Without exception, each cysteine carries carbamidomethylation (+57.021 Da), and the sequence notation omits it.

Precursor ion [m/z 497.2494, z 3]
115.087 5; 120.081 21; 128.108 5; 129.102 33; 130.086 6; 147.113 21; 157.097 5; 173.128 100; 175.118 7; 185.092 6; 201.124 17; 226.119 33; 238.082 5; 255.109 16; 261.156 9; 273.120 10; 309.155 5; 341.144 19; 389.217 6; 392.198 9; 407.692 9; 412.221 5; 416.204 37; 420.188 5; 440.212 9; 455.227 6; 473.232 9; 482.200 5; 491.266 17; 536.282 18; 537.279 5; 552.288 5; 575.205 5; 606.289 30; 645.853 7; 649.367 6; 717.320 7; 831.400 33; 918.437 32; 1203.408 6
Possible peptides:
1. SIGNTVSPQDVMNK (99%)
Formula: C61H104N18O23S
Calculated monoisotopic mass: 1488.7242 Da
Precursor error: +1.4 ppm
Protein: Isoleucine--tRNA ligase (ileS, Q8XA49)
Organism: Escherichia coli
Explained peaks: 129.102 -> y1-H2O, 130.086 -> y1-NH3, 147.113 -> y1, 157.097 -> internal SP-CO, 173.128 -> a2, 185.092 -> internal SP, 201.124 -> b2, 226.119 -> internal PQ, 255.109 -> internal GNT-H2O, 261.156 -> y2, 273.120 -> internal GNT, 341.144 -> internal PQD, 392.198 -> y3, 407.692 -> y7-NH3 2+, 412.221 -> internal VSPQ, 416.204 -> y7 2+, 440.212 -> internal PQDV, 455.227 -> b5-H2O, 473.232 -> b5, 491.266 -> y4, 606.289 -> y5, 717.320 -> y6-NH3, 831.400 -> y7, 918.437 -> y8

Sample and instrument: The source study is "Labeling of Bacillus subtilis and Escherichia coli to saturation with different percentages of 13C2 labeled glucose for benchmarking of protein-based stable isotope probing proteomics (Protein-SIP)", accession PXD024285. Organisms in this study: Escherichia coli and Bacillus subtilis subsp. subtilis 6051-HGW. Sample details: strain: K12; material: cells; medium: M9 minimal medium with glucose; treatment: glucose-2-13C labeling; dose: 0% 13C2 glucose (natural abundance). Peptides were generated by digestion with trypsin. Instrument and fragmentation method: Q Exactive Plus, HCD.